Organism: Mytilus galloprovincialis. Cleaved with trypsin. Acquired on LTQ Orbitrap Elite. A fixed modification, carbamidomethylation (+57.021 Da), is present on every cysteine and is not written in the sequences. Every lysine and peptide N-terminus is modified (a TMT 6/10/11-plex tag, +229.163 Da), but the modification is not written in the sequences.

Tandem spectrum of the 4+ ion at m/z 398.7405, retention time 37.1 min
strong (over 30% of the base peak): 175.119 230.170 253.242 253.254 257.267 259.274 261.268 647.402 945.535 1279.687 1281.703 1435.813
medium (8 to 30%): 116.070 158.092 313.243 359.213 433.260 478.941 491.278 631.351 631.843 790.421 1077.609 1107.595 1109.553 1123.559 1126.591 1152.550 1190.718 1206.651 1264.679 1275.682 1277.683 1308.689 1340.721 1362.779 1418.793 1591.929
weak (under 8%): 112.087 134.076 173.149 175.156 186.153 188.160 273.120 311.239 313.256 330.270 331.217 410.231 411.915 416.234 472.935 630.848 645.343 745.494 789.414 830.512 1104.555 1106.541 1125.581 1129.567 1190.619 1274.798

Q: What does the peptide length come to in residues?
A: It contains 8 residues.

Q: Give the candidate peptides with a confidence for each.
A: EGKGDKDR [confident]

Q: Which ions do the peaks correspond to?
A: 112.087 -> imm. R-NH3, 158.092 -> y1-NH3, 175.119 -> y1, 230.170 -> tag ion, 273.120 -> y2-NH3, 331.217 -> a1, 359.213 -> b1, 410.231 -> y5²⁺, 411.915 -> y7³⁺, 416.234 -> b2, 647.402 -> y3, 745.494 -> a3, 830.512 -> b4, 945.535 -> b5, 1591.929 -> parent

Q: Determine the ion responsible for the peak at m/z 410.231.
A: The ion observed at m/z 410.231 is y5²⁺. It represents the last 5 residues (GDKDR), charge 2+.

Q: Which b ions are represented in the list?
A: b1, b2, b4 and b5.